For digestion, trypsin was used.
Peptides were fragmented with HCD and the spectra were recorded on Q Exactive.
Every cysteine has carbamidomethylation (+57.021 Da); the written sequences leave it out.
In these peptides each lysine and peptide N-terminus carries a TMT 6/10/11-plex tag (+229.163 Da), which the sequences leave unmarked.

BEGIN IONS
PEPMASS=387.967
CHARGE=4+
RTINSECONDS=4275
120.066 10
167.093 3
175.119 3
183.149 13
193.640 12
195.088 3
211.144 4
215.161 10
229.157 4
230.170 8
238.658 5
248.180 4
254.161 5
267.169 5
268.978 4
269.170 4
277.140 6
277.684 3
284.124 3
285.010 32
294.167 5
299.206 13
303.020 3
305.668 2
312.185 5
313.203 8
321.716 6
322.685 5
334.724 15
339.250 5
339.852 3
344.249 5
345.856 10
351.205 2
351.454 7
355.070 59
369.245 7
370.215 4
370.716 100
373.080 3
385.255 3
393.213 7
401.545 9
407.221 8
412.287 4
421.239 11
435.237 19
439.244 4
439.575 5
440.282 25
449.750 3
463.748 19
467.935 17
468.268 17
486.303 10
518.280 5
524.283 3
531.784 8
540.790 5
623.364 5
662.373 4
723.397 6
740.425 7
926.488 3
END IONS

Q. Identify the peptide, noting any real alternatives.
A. RAPADEGHRPLT (prob. 0.99)

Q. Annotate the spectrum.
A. 120.066 [y1] | 167.093 [GH-28 internal] | 183.149 [PL-28 internal] | 193.640 [b1^2] | 195.088 [GH internal] | 211.144 [PL internal] | 229.157 [b2^2] | 230.170 [tag ion] | 254.161 [RP internal] | 269.170 [b3-17^2] | 277.684 [b3^2] | 284.124 [PAD internal] | 294.167 [HR internal] | 312.185 [y5^2] | 313.203 [b4^2] | 370.716 [b5^2] | 407.221 [b9^3] | 435.237 [b6^2] | 439.575 [b10^3] | 440.282 [b2-17] | 463.748 [b7^2] | 486.303 [y4] | 623.364 [y5] | 662.373 [y6-18] | 723.397 [b5-17] | 740.425 [b5] | 926.488 [b7]

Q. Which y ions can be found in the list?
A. y1, y4 and y5.